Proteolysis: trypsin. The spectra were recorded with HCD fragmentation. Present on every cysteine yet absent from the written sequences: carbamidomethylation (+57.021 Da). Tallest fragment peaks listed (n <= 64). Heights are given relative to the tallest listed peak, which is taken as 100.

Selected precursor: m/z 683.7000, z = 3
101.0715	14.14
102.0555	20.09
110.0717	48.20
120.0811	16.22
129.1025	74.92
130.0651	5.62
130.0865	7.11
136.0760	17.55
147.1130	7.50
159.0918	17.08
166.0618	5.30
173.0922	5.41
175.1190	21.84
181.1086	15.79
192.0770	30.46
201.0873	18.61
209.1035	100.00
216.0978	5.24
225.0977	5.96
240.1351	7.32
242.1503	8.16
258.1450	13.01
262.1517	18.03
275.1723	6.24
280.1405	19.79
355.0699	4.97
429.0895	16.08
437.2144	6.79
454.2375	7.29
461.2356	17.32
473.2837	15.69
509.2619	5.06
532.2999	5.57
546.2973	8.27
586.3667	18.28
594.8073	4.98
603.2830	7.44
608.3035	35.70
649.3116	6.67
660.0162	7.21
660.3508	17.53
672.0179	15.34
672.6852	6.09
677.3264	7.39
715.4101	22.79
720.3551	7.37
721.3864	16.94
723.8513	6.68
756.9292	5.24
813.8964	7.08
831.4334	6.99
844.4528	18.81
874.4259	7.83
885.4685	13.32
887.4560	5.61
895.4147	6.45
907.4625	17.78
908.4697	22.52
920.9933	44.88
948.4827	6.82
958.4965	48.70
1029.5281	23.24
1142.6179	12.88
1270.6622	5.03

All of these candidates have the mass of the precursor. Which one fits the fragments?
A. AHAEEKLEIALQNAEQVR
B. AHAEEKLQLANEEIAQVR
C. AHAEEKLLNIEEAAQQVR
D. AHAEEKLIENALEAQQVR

B, which is AHAEEKLQLANEEIAQVR.

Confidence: 0.90
Peaks accounted for: 101.0715 = immonium Q | 102.0555 = immonium E | 110.0717 = immonium H | 173.0922 = int(AE-CO) | 175.1190 = y1 | 181.1086 = a2 | 201.0873 = int(AE) | 209.1035 = b2 | 240.1351 = int(EK-H2O) | 242.1503 = int(LQ) | 258.1450 = int(EK) | 280.1405 = b3 | 454.2375 = b8^2 | 473.2837 = y4 | 546.2973 = b10^2 | 586.3667 = y5 | 594.8073 = b11-NH3^2 | 660.0162 = y17^3 | 715.4101 = y6 | 723.8513 = b13-NH3^2 | 844.4528 = y7 | 885.4685 = y15^2 | 907.4625 = b8 | 920.9933 = y16^2 | 958.4965 = y8 | 1029.5281 = y9 | 1142.6179 = y10